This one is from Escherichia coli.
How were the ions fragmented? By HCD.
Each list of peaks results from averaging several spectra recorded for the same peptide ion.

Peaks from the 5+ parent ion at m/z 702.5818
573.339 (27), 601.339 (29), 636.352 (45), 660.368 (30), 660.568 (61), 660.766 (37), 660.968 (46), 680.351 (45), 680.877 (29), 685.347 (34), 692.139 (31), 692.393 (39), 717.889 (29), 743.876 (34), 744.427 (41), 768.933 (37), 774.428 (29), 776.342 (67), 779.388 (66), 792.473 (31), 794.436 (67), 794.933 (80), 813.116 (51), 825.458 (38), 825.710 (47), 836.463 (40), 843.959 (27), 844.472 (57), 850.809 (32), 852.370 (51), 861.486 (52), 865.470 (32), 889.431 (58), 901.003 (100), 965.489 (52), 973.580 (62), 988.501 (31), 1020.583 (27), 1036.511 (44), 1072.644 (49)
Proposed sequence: KSFLGATVGLPVKDLGPASLAAELHAIGN(+0.98)GADYVR
Match confidence: 0.60
Close rivals: n/a
Identified fragments: 680.351 (y6), 743.876 (y14²⁺), 779.388 (y15²⁺), 792.473 (b16²⁺), 844.472 (b9-NH3), 852.370 (y8), 861.486 (b9), 965.489 (y9), 1036.511 (y10)